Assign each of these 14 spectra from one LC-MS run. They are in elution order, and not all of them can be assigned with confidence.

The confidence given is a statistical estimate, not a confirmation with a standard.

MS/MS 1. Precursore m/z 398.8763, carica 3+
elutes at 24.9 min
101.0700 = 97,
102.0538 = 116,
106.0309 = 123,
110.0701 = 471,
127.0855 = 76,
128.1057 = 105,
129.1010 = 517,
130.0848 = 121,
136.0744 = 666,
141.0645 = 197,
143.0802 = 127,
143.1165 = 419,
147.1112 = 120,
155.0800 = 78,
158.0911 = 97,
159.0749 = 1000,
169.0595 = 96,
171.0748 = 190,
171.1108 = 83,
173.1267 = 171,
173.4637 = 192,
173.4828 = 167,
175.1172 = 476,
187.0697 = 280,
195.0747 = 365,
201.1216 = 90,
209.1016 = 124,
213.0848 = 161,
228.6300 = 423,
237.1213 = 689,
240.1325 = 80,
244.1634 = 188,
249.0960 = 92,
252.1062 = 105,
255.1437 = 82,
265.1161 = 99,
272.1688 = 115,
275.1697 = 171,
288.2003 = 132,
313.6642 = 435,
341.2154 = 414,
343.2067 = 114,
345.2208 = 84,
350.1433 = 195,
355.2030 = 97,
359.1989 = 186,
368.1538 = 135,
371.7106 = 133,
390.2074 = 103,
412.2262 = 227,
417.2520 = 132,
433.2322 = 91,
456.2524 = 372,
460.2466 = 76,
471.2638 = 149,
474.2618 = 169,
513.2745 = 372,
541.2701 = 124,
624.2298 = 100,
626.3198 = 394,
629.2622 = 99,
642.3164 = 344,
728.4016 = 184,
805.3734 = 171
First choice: LSEHSAVQAPR
P(correct): 0.90
Share of listed intensity explained: 17%; Bond coverage: 8 of 10; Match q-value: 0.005; Measured neutral mass: 1193.607 Da; Order not fixed by the main ion series: S5-V7
Identified fragments:
175.12 → y1
272.17 → y2
343.21 → y3
471.26 → y4
728.40 → y7
433.23 → y8^2
541.27 → y10^2
201.12 → b2
158.09 → y1-17
255.14 → y2-17
173.13 → a2
101.07 → immonium Q
102.05 → immonium E
110.07 → immonium H

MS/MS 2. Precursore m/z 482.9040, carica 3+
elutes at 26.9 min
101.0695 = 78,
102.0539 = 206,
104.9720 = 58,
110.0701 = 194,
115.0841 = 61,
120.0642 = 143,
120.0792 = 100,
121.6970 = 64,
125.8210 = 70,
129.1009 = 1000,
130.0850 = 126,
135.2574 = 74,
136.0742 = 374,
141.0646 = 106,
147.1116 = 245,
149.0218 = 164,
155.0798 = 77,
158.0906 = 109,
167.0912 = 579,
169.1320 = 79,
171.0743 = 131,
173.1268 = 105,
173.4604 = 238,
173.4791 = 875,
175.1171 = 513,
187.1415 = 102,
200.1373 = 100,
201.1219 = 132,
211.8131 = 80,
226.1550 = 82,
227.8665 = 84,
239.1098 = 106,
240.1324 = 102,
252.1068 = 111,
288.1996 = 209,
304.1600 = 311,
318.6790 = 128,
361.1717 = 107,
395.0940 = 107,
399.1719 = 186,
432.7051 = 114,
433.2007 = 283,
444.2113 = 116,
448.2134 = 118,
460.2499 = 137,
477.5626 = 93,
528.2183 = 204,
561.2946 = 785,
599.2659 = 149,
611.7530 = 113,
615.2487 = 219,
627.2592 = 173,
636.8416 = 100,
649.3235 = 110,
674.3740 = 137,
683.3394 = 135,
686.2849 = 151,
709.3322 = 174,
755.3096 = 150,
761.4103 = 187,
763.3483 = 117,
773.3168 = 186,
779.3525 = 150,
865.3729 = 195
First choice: [+57.0215]-HGFESASIKEER
P(correct): 0.45
Alternatives: H[+57.0215]GFESASIKEER 0.25
Positional isomers that this scan does not fully resolve.
Measured neutral mass: 1445.690 Da
Identified fragments (top candidate):
175.12 → y1
304.16 → y2
433.20 → y3
561.29 → y4
674.37 → y5
761.41 → y6
252.11 → b2
399.17 → b3
528.22 → b4
615.25 → b5
686.28 → b6
773.32 → b7
158.09 → y1-17
755.31 → b7-18
167.09 → a1
102.05 → immonium E
110.07 → immonium H
120.08 → immonium F

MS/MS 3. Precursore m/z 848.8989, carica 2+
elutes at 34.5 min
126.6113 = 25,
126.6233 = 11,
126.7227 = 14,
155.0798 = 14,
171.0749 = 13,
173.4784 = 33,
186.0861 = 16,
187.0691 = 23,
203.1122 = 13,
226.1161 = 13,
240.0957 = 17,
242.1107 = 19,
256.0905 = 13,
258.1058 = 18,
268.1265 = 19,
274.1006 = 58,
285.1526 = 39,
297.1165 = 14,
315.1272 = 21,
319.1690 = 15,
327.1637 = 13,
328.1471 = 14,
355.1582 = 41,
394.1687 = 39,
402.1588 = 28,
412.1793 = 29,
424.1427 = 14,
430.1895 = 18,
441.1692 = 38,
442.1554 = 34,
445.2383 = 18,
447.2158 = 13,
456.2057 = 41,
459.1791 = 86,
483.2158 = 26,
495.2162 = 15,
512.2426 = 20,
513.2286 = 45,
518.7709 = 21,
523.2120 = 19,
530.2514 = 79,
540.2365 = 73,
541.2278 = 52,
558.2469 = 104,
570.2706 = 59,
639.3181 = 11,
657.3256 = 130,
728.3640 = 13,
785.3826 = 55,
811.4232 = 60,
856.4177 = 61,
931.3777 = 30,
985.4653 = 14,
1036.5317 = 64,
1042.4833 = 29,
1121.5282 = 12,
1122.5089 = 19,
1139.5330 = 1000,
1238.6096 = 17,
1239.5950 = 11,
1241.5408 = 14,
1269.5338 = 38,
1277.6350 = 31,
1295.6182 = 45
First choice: SGEQGVPGEAGAP[+15.9949]GPAGSR
P(correct): 0.65
Measured neutral mass: 1695.783 Da
Identified fragments:
319.17 → y3
657.33 → y7
728.36 → y8
785.38 → y9
856.42 → y10
985.47 → y11
1042.48 → y12
1139.53 → y13
570.27 → y13^2
1238.61 → y14
1295.62 → y15
274.10 → b3
402.16 → b4
459.18 → b5
558.25 → b6
639.32 → y7-18
513.23 → y12-17^2
1121.53 → y13-18
1122.51 → y13-17
256.09 → b3-18
441.17 → b5-18
442.16 → b5-17
540.24 → b6-18
530.25 → a6
155.08 → int PG
171.07 → int P[+15.9949]G
186.09 → int QG
187.07 → int GE
226.12 → int GPA
240.10 → int EQ-18
242.11 → int GAP[+15.9949]
258.11 → int EQ
268.13 → int P[+15.9949]GP
285.15 → int QGV
297.12 → int GEQ-18
315.13 → int GEQ
355.16 → int PGEA
412.18 → int PGEAG
483.22 → int PGEAGA

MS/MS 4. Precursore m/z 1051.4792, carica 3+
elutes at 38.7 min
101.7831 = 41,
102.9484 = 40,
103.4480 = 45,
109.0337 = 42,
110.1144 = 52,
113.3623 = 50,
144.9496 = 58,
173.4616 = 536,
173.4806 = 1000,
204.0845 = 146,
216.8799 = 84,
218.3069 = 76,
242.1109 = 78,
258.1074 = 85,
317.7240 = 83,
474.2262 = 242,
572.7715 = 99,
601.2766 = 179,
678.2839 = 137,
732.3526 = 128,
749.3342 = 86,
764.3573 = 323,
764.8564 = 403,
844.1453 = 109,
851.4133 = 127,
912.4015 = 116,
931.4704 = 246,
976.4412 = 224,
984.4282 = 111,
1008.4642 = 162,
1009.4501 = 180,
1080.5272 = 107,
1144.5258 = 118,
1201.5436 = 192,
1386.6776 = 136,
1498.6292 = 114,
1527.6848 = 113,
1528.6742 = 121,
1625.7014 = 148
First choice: GAP[+15.9949]GSAGNDGAKGEP[+15.9949]GAAGAP[+15.9949]GGVGPAGLQGM[+15.9949]P[+15.9949]GER
P(correct): 0.35
Measured neutral mass: 3151.416 Da
Identified fragments:
474.23 → y4
678.28 → y6
976.44 → y9
1144.53 → y11
572.77 → y11^2
1201.54 → y12
601.28 → y12^2
1527.68 → y16
764.36 → y16^2
242.11 → b3
749.33 → b18^2
1625.70 → b20
1080.53 → y11-64
258.11 → int P[+15.9949]GS
764.86 → y16^2 isotope

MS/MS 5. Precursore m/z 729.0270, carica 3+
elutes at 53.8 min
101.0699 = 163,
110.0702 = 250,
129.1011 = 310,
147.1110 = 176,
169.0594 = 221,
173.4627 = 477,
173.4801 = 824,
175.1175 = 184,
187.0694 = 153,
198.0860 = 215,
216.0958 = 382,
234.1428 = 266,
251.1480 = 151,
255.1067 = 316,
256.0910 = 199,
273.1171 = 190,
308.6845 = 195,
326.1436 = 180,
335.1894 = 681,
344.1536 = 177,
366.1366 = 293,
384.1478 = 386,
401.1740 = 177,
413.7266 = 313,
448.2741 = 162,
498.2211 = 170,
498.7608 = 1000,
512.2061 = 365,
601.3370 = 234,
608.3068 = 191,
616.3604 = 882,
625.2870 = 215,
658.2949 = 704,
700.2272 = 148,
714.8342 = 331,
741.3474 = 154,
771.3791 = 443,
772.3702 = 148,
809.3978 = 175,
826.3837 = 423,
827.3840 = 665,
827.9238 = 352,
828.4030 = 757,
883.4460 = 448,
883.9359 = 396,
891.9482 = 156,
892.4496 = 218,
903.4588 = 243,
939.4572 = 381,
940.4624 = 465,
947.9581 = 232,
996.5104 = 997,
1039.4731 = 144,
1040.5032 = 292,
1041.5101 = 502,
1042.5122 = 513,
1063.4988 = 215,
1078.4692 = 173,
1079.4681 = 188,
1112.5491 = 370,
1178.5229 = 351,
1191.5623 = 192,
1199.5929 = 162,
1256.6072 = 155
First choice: EGSQQLLLHDC[+57.0215]SAEPAITSK isolated at M+1
P(correct): 0.99
Share of listed intensity explained: 40%; Bond coverage: 13 of 19; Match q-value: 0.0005; Measured neutral mass: 2184.059 Da (M+1 peak); Order not fixed by the main ion series: E1-G2, S3-Q4, C11-E14, P15-A16
Identified fragments:
147.11 → y1
234.14 → y2
335.19 → y3
448.27 → y4
616.36 → y6
308.68 → y6^2
1063.50 → y10
1178.52 → y11
658.29 → y12^2
714.83 → y13^2
771.38 → y14^2
827.92 → y15^2
891.95 → y16^2
187.07 → b2
129.10 → y1-18
169.06 → b2-18
256.09 → b3-18
384.15 → b4-18
512.21 → b5-18
625.29 → b6-18
255.11 → int GSQ-18
273.12 → int GSQ
326.14 → int SQQ-18
344.15 → int SQQ
401.17 → int GSQQ
101.07 → immonium Q
110.07 → immonium H
892.45 → y16^2 isotope

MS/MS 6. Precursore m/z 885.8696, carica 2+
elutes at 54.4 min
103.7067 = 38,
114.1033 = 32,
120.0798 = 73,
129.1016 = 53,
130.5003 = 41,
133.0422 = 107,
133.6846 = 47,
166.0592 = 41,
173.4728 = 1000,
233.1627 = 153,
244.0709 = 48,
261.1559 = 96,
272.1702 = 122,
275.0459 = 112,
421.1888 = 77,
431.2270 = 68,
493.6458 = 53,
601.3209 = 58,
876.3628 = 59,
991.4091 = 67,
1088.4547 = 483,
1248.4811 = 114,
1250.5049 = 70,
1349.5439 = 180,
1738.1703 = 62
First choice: FLC[+57.0215]TC[+57.0215]PDC[+57.0215]DETVPR isolated at M+1
P(correct): 0.99
Share of listed intensity explained: 49%; Bond coverage: 7 of 13; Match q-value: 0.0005; Measured neutral mass: 1769.725 Da (M+1 peak); Order not fixed by the main ion series: F1-L2, D7-D9, E10-V12, P13-R14
Identified fragments:
272.17 → y2
601.32 → y5
991.41 → y8
1088.45 → y9
1248.48 → y10
1349.54 → y11
261.16 → b2
421.19 → b3
233.16 → a2
876.36 → precursor-18^2
120.08 → immonium F
133.04 → immonium C(cam)

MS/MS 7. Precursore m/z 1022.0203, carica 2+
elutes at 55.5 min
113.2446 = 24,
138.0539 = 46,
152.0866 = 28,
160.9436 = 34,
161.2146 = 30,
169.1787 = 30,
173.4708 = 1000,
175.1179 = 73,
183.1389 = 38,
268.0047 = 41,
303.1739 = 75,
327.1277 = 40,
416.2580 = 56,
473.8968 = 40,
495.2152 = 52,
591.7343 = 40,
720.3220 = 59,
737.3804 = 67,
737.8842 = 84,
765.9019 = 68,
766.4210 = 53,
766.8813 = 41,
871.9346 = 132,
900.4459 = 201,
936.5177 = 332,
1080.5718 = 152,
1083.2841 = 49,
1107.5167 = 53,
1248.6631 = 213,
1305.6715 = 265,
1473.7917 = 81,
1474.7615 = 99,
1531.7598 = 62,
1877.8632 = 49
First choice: GSVGPDGPAGPAGSPGPP[+15.9949]GVIGAR
P(correct): 0.20
Alternatives: GSVGPDGPAGPAGSP[+15.9949]GPPGVIGAR 0.20
Positional isomers that this scan does not fully resolve.
Measured neutral mass: 2042.026 Da
Identified fragments (top candidate):
175.12 → y1
303.17 → y3
416.26 → y4
936.52 → y10
1080.57 → y12
1248.66 → y14
1305.67 → y15
1473.79 → y17
737.38 → y17^2
765.90 → y18^2
871.93 → y20^2
900.45 → y21^2
1107.52 → b14
495.22 → b6-18
720.32 → b9-18
327.13 → int GPDG
737.88 → y17^2 isotope

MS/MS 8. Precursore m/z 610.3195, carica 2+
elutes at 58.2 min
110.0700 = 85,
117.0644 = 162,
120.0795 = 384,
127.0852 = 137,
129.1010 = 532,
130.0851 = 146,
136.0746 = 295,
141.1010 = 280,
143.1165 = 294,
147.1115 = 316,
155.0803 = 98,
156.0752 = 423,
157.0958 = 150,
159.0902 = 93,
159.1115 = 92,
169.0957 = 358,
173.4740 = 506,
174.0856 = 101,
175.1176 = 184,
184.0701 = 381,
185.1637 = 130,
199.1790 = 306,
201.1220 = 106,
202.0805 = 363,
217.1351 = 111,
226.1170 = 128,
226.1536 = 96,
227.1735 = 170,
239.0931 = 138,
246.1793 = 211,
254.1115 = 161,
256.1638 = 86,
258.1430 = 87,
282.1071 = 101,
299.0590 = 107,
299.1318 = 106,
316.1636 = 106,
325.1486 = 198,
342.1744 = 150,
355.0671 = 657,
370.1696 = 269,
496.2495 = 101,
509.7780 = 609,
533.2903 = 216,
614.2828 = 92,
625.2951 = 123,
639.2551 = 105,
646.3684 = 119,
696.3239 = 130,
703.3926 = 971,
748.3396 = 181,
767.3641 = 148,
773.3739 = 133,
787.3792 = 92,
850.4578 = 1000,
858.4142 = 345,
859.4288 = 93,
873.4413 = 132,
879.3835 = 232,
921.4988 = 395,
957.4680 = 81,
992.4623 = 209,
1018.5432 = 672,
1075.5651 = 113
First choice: [+57.0215]-SGPAFGLSAEVK
P(correct): 0.90
Share of listed intensity explained: 56%; Bond coverage: 9 of 11; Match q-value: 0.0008; Measured neutral mass: 1218.624 Da; Order not fixed by the main ion series: S8-E10
Identified fragments:
147.11 → y1
246.18 → y2
533.29 → y5
646.37 → y6
703.39 → y7
850.46 → y8
921.50 → y9
1018.54 → y10
509.78 → y10^2
1075.57 → y11
202.08 → b2
299.13 → b3
370.17 → b4
129.10 → y1-18
130.09 → y1-17
184.07 → b2-18
117.06 → a1
174.09 → a2
342.17 → a4
127.09 → int GP-28
141.10 → int PA-28
155.08 → int GP
169.10 → int PA
201.12 → int LS
226.12 → int GPA
258.14 → int GLS
316.16 → int PAF
120.08 → immonium F

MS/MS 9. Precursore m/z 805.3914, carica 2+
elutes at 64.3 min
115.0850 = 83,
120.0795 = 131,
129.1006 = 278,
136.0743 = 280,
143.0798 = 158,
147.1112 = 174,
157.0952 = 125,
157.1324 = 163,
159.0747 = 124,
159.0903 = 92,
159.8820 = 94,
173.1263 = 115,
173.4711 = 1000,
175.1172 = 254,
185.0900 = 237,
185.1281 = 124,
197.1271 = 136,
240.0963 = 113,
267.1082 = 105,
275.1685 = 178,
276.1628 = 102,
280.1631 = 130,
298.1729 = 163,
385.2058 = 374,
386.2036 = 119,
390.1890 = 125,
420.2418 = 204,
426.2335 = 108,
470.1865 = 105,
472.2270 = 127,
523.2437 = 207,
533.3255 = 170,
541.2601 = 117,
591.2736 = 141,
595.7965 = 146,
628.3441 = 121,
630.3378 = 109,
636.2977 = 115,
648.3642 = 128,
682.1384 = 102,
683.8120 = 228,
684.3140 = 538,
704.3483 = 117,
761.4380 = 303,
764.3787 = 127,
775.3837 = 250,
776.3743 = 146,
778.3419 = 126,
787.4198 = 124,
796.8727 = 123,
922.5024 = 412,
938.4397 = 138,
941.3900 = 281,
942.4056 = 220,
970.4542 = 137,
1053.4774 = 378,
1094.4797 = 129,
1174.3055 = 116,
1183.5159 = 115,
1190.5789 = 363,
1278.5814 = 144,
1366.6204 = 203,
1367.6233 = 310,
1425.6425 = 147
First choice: LASN[+0.9840]GIDYAIEGETR
P(correct): 0.90
Share of listed intensity explained: 18%; Bond coverage: 8 of 14; Measured neutral mass: 1608.768 Da; Order not fixed by the main ion series: L1-A2, S3-I6, E11-E13
Identified fragments:
175.12 → y1
276.16 → y2
591.27 → y5
704.35 → y6
775.38 → y7
938.44 → y8
1053.48 → y9
1425.64 → y13
185.13 → b2
157.13 → a2
796.87 → precursor-17^2
136.07 → immonium Y

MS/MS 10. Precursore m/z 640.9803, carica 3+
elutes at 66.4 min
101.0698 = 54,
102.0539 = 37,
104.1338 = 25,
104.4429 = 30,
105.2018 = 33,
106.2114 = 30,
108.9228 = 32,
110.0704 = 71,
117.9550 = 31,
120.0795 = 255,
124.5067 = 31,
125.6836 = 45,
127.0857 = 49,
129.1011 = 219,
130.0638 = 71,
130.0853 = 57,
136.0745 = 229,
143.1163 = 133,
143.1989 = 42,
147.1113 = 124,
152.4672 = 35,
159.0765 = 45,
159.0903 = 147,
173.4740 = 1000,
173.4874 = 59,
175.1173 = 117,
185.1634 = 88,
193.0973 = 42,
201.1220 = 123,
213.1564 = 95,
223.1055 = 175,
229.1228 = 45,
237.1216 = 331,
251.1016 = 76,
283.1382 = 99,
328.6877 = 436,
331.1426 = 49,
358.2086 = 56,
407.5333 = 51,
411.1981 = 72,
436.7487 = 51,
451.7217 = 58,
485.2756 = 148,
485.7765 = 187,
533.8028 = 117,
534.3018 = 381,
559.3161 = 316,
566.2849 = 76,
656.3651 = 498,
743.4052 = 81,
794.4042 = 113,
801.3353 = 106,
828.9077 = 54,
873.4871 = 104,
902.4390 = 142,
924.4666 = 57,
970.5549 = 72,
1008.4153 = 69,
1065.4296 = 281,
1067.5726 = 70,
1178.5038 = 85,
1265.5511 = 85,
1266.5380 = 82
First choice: [+57.0215]-TYFSHWADLSPGGAQVK
P(correct): 0.20
Alternatives: TYFSH[+57.0215]WADLSPGGAQVK 0.15
Positional isomers that this scan does not fully resolve.
Measured neutral mass: 1919.919 Da
Identified fragments (top candidate):
147.11 → y1
559.32 → y6
656.37 → y7
328.69 → y7^2
743.41 → y8
159.08 → b1
1065.43 → b8
1178.50 → b9
1265.55 → b10
129.10 → y1-18
130.09 → y1-17
485.28 → y5-17
283.14 → int PGGA
411.20 → int PGGAQ
101.07 → immonium Q
110.07 → immonium H
120.08 → immonium F
136.07 → immonium Y
159.09 → immonium W

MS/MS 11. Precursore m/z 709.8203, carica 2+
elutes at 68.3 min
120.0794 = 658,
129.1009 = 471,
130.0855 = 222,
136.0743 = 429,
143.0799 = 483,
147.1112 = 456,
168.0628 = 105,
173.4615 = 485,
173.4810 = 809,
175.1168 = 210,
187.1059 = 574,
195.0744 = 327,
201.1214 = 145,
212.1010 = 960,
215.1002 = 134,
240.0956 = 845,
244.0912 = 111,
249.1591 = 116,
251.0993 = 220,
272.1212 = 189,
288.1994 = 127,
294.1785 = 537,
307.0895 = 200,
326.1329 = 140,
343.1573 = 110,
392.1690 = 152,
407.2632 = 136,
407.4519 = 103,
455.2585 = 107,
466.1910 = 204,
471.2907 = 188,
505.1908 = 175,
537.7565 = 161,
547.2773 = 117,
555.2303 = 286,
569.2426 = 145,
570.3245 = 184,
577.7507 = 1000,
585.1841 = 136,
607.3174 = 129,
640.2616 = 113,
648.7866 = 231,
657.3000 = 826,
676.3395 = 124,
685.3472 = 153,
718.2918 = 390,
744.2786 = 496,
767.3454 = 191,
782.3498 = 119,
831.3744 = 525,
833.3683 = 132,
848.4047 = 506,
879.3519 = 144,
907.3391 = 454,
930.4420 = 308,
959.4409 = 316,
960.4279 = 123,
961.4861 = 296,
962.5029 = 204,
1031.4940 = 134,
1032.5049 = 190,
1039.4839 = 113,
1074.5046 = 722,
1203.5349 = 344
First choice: DVGDTVLYYGC[+57.0215]R isolated at M+1
P(correct): 0.90
Share of listed intensity explained: 20%; Bond coverage: 9 of 11; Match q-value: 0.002; Measured neutral mass: 1417.626 Da (M+1 peak); Order not fixed by the main ion series: D1-V2, G10-C11
Identified fragments:
175.12 → y1
392.17 → y3
555.23 → y4
718.29 → y5
831.37 → y6
930.44 → y7
1031.49 → y8
1203.53 → y10
215.10 → b2
272.12 → b3
187.11 → a2
136.07 → immonium Y
1032.50 → y8 isotope

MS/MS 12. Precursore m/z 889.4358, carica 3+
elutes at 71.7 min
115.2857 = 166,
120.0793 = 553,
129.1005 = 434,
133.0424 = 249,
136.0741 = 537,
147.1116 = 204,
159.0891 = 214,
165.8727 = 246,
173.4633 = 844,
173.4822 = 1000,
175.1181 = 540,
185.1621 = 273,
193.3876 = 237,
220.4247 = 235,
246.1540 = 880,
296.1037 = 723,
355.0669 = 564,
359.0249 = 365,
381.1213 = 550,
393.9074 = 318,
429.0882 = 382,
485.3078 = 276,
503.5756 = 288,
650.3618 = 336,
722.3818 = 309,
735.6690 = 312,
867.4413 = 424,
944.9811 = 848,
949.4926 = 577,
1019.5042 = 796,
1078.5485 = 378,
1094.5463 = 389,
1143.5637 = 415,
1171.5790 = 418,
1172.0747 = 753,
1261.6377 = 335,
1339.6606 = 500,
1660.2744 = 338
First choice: C[+57.0215]YGPGLEPTGC[+57.0215]IVNKPAEFTIDAR isolated at M+1
P(correct): 0.90
Share of listed intensity explained: 46%; Bond coverage: 9 of 23; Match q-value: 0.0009; Measured neutral mass: 2665.286 Da (M+1 peak); Order not fixed by the main ion series: C1-Y2, G5-E7, P8-V13, N14-K15, P16-E18, F19-D22
Identified fragments:
175.12 → y1
246.15 → y2
722.38 → y6
1019.50 → y9
1261.64 → y11
944.98 → y17^2
1094.55 → y20^2
1171.58 → y22^2
381.12 → b3
133.04 → a1
296.10 → a2
120.08 → immonium F
136.07 → immonium Y
1172.07 → y22^2 isotope

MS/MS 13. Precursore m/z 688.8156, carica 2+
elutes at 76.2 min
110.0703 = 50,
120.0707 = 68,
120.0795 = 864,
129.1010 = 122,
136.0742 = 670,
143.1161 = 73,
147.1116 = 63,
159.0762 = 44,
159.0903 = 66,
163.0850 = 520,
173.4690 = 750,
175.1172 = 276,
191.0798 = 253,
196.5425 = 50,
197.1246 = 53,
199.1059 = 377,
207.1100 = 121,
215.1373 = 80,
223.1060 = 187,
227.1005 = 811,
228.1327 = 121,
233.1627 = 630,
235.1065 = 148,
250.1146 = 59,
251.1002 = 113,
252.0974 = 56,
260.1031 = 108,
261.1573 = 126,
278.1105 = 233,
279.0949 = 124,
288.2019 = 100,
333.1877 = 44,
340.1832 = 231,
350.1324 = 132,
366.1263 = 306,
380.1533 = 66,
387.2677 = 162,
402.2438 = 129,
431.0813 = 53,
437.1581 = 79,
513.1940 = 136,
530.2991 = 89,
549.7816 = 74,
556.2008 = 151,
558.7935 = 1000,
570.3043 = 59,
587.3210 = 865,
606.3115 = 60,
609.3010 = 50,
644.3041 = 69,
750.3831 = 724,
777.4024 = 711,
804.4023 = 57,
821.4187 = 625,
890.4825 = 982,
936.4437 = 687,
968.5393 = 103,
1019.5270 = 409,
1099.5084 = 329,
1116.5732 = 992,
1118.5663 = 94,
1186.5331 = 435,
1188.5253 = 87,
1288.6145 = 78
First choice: [+43.0058]-FSYDAYGQNIR
P(correct): 0.90
Share of listed intensity explained: 49%; Bond coverage: 10 of 10; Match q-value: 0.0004; Measured neutral mass: 1375.617 Da; Order not fixed by the main ion series: none
Identified fragments:
175.12 → y1
288.20 → y2
402.24 → y3
530.30 → y4
587.32 → y5
750.38 → y6
821.42 → y7
936.44 → y8
1099.51 → y9
1186.53 → y10
191.08 → b1
278.11 → b2
556.20 → b4
260.10 → b2-18
163.09 → a1
250.11 → a2
207.11 → int AY-28
223.11 → int SY-28
228.13 → int NI
235.11 → int AY
251.10 → int SY
279.09 → int YD
350.13 → int YDA
366.13 → int SYD
513.19 → int YDAY
120.08 → immonium F
136.07 → immonium Y

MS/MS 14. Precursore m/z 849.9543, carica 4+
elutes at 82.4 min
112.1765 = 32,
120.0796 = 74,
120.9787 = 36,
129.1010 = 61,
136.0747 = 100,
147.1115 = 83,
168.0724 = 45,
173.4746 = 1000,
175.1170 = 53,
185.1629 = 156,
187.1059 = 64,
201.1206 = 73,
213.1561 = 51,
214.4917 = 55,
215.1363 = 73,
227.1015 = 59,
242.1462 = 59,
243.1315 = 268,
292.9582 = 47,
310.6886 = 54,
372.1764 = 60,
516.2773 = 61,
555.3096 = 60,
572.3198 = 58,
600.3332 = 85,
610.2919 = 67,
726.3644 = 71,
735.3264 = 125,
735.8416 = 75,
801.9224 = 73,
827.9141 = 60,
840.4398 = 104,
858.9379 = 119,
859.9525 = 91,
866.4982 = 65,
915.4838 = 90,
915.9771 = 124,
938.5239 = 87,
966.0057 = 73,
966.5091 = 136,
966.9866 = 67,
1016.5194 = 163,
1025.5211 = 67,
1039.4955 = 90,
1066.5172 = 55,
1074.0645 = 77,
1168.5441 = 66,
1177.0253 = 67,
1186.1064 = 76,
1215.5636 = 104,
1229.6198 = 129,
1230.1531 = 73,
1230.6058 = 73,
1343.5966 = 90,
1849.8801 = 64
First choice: IVEEPTAVVSPEITTIDLNSFQFHKPVASAR isolated at M+1
P(correct): 0.90
Share of listed intensity explained: 25%; Bond coverage: 9 of 30; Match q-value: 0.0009; Measured neutral mass: 3395.788 Da (M+1 peak); Order not fixed by the main ion series: I1-V2, E3-V9, P11-I13, D17-K25, P26-A30
Identified fragments:
175.12 → y1
600.33 → y6
858.94 → y15^2
915.48 → y16^2
966.01 → y17^2
1016.52 → y18^2
1186.11 → y21^2
1229.62 → y22^2
213.16 → b2
938.52 → b9
1025.52 → b10
185.16 → a2
120.08 → immonium F
966.51 → y17^2 isotope

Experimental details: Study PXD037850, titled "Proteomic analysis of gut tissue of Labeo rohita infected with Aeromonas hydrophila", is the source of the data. The sample analysed here came from Labeo rohita. Experimental condition: material: intestine tissue; treatment: vehicle (PBS injection); time: 48 hours post infection. Peptides were produced with trypsin as the protease. How were the spectra acquired? On Orbitrap Fusion, using HCD.